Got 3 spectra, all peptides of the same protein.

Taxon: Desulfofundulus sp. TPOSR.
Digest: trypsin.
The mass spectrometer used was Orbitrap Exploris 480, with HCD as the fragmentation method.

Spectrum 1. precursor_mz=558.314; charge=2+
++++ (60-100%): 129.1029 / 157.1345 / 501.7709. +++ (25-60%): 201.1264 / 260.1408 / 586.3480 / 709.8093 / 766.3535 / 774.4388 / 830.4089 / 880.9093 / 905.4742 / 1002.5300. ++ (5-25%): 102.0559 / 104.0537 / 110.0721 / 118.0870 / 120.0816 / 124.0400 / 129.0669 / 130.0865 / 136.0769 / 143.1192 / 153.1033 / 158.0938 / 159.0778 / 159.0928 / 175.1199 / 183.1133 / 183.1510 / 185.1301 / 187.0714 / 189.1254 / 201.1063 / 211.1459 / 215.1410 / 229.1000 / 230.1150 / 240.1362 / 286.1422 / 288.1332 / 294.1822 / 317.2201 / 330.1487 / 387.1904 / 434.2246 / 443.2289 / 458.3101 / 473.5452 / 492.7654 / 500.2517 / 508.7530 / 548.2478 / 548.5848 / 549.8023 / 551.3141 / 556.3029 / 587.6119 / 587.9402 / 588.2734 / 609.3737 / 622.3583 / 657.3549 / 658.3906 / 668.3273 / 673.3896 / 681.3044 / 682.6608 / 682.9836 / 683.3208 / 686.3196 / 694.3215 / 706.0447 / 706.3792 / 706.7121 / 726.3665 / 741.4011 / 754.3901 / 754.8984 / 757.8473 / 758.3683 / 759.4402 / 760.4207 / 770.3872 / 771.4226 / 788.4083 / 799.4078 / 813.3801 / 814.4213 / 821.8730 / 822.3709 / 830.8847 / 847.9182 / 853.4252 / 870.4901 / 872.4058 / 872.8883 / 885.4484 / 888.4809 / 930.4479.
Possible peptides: {"IPMTGEGLKAV": "99%"}
Assigned peaks: 118.0870 (y1+), 189.1254 (y2+), 317.2201 (y3+), 673.3896 (y7+), 774.4388 (y8+), 905.4742 (y9+), 1002.5300 (y10+), 501.7709 (y10++), 211.1459 (b2+), 443.2289 (b4+), 500.2517 (b5+), 686.3196 (b7+), 799.4078 (b8+), 492.7654 (y10-H2O++), 183.1510 (a2+), 549.8023 (precursor-NH3++), 330.1487 (int. PMT), 102.0559 (imm. E), 104.0537 (imm. M)

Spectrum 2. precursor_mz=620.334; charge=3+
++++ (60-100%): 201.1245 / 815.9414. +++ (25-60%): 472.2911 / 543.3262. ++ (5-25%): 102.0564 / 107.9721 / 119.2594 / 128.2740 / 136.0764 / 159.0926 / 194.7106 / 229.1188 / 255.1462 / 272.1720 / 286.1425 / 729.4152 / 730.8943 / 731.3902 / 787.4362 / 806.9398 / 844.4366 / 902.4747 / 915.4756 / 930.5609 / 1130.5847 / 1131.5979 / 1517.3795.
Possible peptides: {"DIGIERFLADWATVPR": "99%"}
Assigned peaks: 272.1720 (y2+), 472.2911 (y4+), 543.3262 (y5+), 729.4152 (y6+), 844.4366 (y7+), 915.4756 (y8+), 730.8943 (y12++), 787.4362 (y13++), 815.9414 (y14++), 229.1188 (b2+), 286.1425 (b3+), 1130.5847 (b10+), 255.1462 (y2-NH3+), 806.9398 (y14-H2O++), 201.1245 (a2+), 102.0564 (imm. E), 159.0926 (imm. W), 731.3902 (y12++ M+1)

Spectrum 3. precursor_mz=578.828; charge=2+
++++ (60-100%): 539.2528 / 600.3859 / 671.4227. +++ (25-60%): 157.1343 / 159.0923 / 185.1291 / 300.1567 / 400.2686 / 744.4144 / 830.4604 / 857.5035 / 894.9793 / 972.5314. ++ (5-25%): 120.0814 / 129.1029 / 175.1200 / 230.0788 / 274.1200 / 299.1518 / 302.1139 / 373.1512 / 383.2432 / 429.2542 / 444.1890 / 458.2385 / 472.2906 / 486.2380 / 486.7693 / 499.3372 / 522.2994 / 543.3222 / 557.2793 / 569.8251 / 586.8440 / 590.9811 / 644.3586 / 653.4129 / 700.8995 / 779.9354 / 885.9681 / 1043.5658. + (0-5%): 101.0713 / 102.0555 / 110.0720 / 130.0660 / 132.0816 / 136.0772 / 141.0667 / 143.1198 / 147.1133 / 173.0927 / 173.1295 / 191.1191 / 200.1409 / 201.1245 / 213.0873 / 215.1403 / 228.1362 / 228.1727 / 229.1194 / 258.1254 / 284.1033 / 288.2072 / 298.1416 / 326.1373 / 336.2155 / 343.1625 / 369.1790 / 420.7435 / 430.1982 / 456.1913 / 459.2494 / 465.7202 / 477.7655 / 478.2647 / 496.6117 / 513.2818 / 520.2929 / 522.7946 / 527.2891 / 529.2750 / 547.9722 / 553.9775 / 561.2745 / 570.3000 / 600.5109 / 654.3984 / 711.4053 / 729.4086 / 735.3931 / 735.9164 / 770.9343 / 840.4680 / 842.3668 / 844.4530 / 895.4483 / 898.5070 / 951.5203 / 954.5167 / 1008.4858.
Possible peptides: {"LADWATVPRK": "99%"}
Assigned peaks: 147.1133 (y1+), 400.2686 (y3+), 499.3372 (y4+), 600.3859 (y5+), 671.4227 (y6+), 336.2155 (y6++), 857.5035 (y7+), 429.2542 (y7++), 972.5314 (y8+), 486.7693 (y8++), 1043.5658 (y9+), 185.1291 (b2+), 300.1567 (b3+), 486.2380 (b4+), 557.2793 (b5+), 129.1029 (y1-H2O+), 383.2432 (y3-NH3+), 653.4129 (y6-H2O+), 654.3984 (y6-NH3+), 420.7435 (y7-NH3++), 954.5167 (y8-H2O+), 477.7655 (y8-H2O++), 513.2818 (y9-H2O++), 157.1343 (a2+), 458.2385 (a4+), 569.8251 (precursor-H2O++), 173.0927 (int. AT), 173.1295 (int. TV-CO), 201.1245 (int. TV), 258.1254 (int. WA), 274.1200 (int. DW-CO), 302.1139 (int. DW), 373.1512 (int. ADW), 444.1890 (int. ADWA), 159.0923 (imm. W)

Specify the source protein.
Probable transaldolase (tal, A0A1M6KCQ2, Desulfofundulus thermosubterraneus).

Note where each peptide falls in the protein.
IPMTGEGLKAV (84-94), DIGIERFLADWATVPR (199-214), LADWATVPRK (206-215).

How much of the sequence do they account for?
13% of the sequence (28 out of 215 residues).